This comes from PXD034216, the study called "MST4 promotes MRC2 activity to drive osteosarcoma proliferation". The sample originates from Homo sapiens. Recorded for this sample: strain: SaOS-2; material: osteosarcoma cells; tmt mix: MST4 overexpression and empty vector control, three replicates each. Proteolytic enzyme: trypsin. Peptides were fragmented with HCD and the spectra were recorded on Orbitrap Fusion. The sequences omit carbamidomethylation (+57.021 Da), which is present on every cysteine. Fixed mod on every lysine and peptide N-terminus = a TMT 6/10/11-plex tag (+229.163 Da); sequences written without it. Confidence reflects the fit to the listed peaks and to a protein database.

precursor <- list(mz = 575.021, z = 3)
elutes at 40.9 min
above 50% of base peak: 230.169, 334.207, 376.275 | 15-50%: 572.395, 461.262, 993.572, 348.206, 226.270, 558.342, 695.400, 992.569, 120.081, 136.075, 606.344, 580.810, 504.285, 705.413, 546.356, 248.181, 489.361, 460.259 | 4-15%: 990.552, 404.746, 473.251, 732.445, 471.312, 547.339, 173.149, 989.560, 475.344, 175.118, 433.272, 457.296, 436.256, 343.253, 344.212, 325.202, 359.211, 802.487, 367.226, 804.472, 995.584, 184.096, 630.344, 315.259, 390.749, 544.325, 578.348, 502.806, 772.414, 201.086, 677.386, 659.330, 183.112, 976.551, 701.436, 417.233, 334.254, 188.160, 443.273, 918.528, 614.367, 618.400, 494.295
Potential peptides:
1) LQSHLLTEPVK (very high, 99%)
Modifications: only the fixed ones; Chemical formula: C73[13C]8H137N17[15N]2O21; Intensity explained: 36%; Bonds covered: 10 of 10; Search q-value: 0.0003; Protein: Tripartite motif-containing protein 16 (TRIM16, O95361); Organism: Homo sapiens; Neutral mass: 1722.041 Da; Order not shown by the fragments: none
What each peak is:
ion	m/z
y1	376.275
y2	475.344
y3	572.395
y4	701.436
y5	802.487
b1	343.253
b2	471.312
b3	558.342
b4	695.400
b4++	348.206
b5++	404.746
b4-H2O	677.386
b7-H2O++	502.806
a1	315.259
tag ion	230.169